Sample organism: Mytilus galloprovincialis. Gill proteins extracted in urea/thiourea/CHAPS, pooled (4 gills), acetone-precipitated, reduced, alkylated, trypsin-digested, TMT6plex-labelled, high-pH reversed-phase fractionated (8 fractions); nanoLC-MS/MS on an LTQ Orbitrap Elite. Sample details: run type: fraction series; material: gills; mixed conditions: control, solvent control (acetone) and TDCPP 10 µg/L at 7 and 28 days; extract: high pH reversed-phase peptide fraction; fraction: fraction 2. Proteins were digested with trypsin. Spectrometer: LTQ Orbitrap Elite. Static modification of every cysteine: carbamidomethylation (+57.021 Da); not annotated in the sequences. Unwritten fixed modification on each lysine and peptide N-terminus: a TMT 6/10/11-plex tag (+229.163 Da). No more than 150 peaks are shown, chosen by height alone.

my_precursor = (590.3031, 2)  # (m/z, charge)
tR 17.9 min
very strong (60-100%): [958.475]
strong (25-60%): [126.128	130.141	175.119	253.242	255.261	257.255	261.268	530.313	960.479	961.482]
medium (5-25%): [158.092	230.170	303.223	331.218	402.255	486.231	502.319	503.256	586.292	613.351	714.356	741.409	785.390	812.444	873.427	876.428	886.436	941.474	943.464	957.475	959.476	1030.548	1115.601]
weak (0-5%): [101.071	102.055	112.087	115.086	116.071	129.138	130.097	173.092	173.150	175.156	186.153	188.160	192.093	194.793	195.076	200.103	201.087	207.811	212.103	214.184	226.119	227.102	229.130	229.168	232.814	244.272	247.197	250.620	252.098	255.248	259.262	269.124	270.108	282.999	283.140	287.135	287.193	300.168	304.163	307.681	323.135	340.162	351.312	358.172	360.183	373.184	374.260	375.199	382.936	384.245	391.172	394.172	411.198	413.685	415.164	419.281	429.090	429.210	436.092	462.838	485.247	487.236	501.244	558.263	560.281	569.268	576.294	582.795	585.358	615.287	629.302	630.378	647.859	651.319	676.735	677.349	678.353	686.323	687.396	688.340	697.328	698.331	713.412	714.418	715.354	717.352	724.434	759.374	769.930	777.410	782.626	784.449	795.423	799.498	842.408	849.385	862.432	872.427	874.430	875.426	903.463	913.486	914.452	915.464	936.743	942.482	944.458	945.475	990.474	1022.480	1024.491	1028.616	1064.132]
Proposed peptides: {"TAQM(ox)QAER": 0.99}
Elemental formula: C44[13C]4H83N14[15N]O17S | Calculated monoisotopic mass: 1178.5917 Da | Precursor mass error: -0.0 ppm | Share of listed intensity explained: 36% | Bond coverage: 7 of 7 | Precursor neutral mass: 1178.592 Da | Residues whose order the peaks leave open: none
Peak identities: 175.119 = y1 | 304.163 = y2 | 375.199 = y3 | 503.256 = y4 | 849.385 = y7 | 331.218 = b1 | 402.255 = b2 | 530.313 = b3 | 677.349 = b4 | 158.092 = y1-NH3 | 287.135 = y2-NH3 | 358.172 = y3-NH3 | 485.247 = y4-H2O | 486.231 = y4-NH3 | 586.292 = y5-CH4SO | 714.356 = y6-CH4SO | 785.390 = y7-CH4SO | 384.245 = b2-H2O | 613.351 = b4-CH4SO | 741.409 = b5-CH4SO | 812.444 = b6-CH4SO | 303.223 = a1 | 374.260 = a2 | 502.319 = a3 | 101.071 = immonium Q | 102.055 = immonium E | 112.087 = immonium R-NH3 | 230.170 = intact tag | 126.128 = reporter ion | 129.138 = reporter ion | 130.141 = reporter ion | 487.236 = y4-NH3+i | 678.353 = b4+i | 715.354 = y6-CH4SO+i